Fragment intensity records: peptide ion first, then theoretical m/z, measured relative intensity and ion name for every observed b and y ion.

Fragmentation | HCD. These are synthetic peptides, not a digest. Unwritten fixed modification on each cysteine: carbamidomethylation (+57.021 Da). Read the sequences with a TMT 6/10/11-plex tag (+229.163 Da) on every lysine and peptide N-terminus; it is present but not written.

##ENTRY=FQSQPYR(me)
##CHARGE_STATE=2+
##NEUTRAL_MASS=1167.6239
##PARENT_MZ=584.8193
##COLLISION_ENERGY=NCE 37
# ProductMz, norm. int. %, Annotation
189.135, 100, y1
352.198, 10, y2
377.239, 27, b1
449.251, 16, y3
505.297, 28, b2
577.309, 24, y4
592.329, 26, b3
664.341, 10, y5
720.388, 49, b4
792.400, 8, y6
817.441, 4, b5
980.504, 5, b6

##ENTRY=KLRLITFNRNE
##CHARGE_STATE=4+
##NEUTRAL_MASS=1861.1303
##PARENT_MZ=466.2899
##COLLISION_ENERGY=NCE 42
# ProductMz, norm. int. %, Annotation
148.060, 20, y1
262.103, 4, y2
286.209, 100, b3 3+
294.218, 84, b1 2+
323.904, 16, b4 3+
350.760, 76, b2 2+
361.599, 12, b5 3+
395.281, 36, b6 3+
418.204, 28, y3
428.810, 20, b3 2+
444.304, 24, b7 3+
482.318, 80, b8 3+
485.352, 16, b4 2+
532.247, 80, y4
541.894, 16, b5 2+
587.428, 8, b1
592.418, 32, b6 2+
638.362, 4, y10 2+
665.952, 12, b7 2+
679.316, 72, y5
722.974, 20, b8 2+
780.363, 80, y6
893.448, 16, y7
1006.532, 16, y8

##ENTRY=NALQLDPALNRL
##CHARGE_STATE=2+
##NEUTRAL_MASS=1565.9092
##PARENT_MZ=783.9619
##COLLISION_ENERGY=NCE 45
# ProductMz, norm. int. %, Annotation
288.203, 6, y2
342.214, 2, y6 2+
344.213, 77, b1
402.246, 10, y3
415.250, 76, b2
456.269, 1, y8 2+
515.330, 4, y4
528.334, 46, b3
586.367, 2, y5
656.393, 35, b4
683.420, 100, y6
769.477, 5, b5
798.447, 4, y7
884.504, 22, b6
911.531, 1, y8
1039.589, 1, y9
1052.594, 2, b8

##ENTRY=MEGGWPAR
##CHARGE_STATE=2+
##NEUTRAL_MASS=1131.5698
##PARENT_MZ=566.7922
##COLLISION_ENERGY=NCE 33
# ProductMz, norm. int. %, Annotation
175.119, 100, y1
246.156, 3, y2
343.209, 16, y3
361.211, 23, b1
490.253, 30, b2
529.288, 5, y4
547.275, 7, b3
586.310, 4, y5
604.296, 38, b4
643.331, 39, y6
772.374, 29, y7
790.376, 90, b5
887.428, 5, b6
958.465, 33, b7

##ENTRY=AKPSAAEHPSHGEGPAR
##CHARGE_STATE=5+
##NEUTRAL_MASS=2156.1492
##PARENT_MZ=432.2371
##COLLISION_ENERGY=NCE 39
# ProductMz, norm. int. %, Annotation
172.108, 19, y3 2+
175.119, 60, y1
200.619, 3, y4 2+
246.156, 26, y2
301.207, 16, b1
329.736, 64, b2 2+
343.209, 21, y3
362.180, 32, y7 2+
378.263, 3, b3 2+
400.230, 85, y4
405.696, 9, y8 2+
417.580, 10, b8 3+
421.779, 63, b4 2+
454.223, 9, y9 2+
457.297, 88, b5 2+
478.942, 8, b10 3+
492.816, 73, b6 2+
529.273, 13, y5
557.337, 100, b7 2+
586.294, 63, y6
625.867, 15, b8 2+
658.465, 8, b2
723.353, 15, y7
810.385, 14, y8
907.438, 16, y9
913.587, 4, b5
984.624, 3, b6
1113.667, 5, b7

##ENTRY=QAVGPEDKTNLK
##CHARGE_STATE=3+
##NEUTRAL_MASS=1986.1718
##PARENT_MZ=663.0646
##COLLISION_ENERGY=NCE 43
# ProductMz, norm. int. %, Annotation
358.229, 100, b1
376.276, 49, y1
429.266, 94, b2
489.360, 18, y2
528.334, 47, b3
531.358, 44, y5 2+
585.356, 23, b4
588.871, 7, y6 2+
603.403, 18, y3
642.372, 4, b8 2+
692.895, 4, b9 2+
701.919, 12, y8 2+
704.450, 16, y4
730.430, 17, y9 2+
749.917, 6, b10 2+
779.964, 7, y10 2+
806.459, 3, b11 2+
811.451, 6, b6
815.482, 13, y11 2+
926.478, 19, b7
1061.708, 2, y5
1402.831, 4, y8
1459.852, 3, y9

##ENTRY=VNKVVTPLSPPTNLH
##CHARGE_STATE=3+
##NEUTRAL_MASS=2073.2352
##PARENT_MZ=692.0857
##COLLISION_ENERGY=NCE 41
# ProductMz, norm. int. %, Annotation
156.077, 100, y1
269.161, 12, y2
329.239, 7, b1
383.204, 5, y3
400.773, 20, b3 2+
443.282, 4, b2
450.308, 33, b4 2+
484.251, 1, y4
499.842, 40, b5 2+
550.366, 59, b6 2+
581.304, 4, y5
598.892, 3, b7 2+
655.434, 17, b8 2+
678.357, 9, y6
698.950, 14, b9 2+
800.539, 7, b3
899.608, 9, b4
998.676, 8, b5
1099.724, 7, b6
1309.861, 2, b8
1396.893, 2, b9

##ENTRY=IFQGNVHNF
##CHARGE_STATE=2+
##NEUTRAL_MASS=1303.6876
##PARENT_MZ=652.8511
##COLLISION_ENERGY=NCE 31
# ProductMz, norm. int. %, Annotation
166.086, 2, y1
280.129, 8, y2
343.254, 15, b1
417.188, 27, y3
490.323, 13, b2
513.290, 34, b7 2+
516.257, 2, y4
570.312, 30, b8 2+
618.381, 15, b3
675.403, 14, b4
687.321, 2, y6
789.446, 100, b5
888.514, 95, b6
962.448, 2, y8
1025.573, 5, b7

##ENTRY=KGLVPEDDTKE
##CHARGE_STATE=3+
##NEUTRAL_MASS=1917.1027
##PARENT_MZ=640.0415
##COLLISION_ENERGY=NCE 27
# ProductMz, norm. int. %, Annotation
148.060, 1, y1
294.218, 2, b1 2+
322.728, 2, b2 2+
379.270, 32, b3 2+
428.805, 100, b4 2+
477.331, 1, b5 2+
505.318, 3, y2
531.761, 33, y7 2+
541.852, 9, b6 2+
581.295, 2, y8 2+
599.366, 20, b7 2+
606.366, 15, y3
656.879, 22, b8 2+
707.403, 2, b9 2+
721.393, 11, y4
757.534, 6, b3
836.420, 9, y5
856.602, 19, b4
965.462, 4, y6
1062.515, 40, y7
1161.584, 4, y8
1331.689, 1, y10

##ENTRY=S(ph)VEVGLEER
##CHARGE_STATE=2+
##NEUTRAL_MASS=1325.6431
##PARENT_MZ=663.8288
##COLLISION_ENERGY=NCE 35
# ProductMz, norm. int. %, Annotation
175.119, 81, y1
304.162, 100, y2
397.169, 23, b1
433.204, 5, y3
496.237, 2, b2
603.310, 23, y5
625.280, 15, b3
702.378, 27, y6
724.348, 8, b4
781.369, 10, b5
831.421, 11, y7
894.453, 7, b6
930.489, 14, y8
1023.496, 5, b7
1152.539, 2, b8

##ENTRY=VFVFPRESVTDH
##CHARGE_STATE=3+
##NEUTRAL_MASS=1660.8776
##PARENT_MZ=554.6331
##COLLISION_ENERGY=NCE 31
# ProductMz, norm. int. %, Annotation
156.077, 52, y1
271.104, 9, y2
329.239, 5, b1
372.151, 3, y3
471.220, 1, y4
476.307, 4, b2
488.303, 3, b6 2+
552.824, 1, b7 2+
575.375, 10, b3
596.340, 3, b8 2+
645.874, 6, b9 2+
667.330, 3, y11 2+
696.398, 11, b10 2+
722.444, 5, b4
753.911, 100, b11 2+
940.448, 1, y8